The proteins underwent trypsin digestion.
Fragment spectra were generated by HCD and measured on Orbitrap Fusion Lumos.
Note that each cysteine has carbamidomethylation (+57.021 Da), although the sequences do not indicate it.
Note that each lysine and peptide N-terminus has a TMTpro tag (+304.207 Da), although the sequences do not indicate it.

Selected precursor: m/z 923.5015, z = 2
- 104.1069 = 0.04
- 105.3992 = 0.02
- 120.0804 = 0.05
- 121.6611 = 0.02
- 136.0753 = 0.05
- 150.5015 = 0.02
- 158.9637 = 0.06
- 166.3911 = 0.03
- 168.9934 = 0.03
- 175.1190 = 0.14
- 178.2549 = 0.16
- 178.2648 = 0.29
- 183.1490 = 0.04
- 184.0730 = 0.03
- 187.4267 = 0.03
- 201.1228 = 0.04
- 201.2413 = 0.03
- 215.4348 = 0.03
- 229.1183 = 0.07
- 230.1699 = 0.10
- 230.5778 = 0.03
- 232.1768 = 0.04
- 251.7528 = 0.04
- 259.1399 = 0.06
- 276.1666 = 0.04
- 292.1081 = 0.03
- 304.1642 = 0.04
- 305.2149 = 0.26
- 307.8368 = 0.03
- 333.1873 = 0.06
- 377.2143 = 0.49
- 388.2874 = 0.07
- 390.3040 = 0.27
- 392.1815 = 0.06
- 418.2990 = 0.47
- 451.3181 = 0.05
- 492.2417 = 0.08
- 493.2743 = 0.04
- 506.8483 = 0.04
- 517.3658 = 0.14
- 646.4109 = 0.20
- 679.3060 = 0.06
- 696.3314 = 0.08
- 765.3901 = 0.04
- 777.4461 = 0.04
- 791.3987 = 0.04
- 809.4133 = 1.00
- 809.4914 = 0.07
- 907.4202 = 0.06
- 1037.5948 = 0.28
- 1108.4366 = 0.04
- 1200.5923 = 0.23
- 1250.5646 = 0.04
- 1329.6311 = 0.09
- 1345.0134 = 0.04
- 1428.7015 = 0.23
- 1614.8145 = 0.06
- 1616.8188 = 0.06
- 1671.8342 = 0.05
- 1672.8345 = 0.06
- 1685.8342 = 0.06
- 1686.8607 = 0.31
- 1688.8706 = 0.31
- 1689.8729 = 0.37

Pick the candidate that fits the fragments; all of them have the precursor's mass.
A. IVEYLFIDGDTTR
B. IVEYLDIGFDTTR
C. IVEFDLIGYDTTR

B, peptide IVEYLDIGFDTTR.

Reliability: 99%
Assigned peaks: 120.0804: immonium F, 136.0753: immonium Y, 175.1190: y1, 201.1228: int(VE-CO), 229.1183: int(VE), 259.1399: y2-NH3, 276.1666: y2, 305.2149: cleaved tag, 377.2143: y3, 390.3040: a1, 392.1815: int(VEY), 418.2990: b1, 492.2417: y4, 517.3658: b2, 646.4109: b3, 679.3060: y6-NH3, 696.3314: y6, 791.3987: y7-H2O, 809.4133: y7, 907.4202: y8-NH3, 1200.5923: y10, 1329.6311: y11, 1428.7015: y12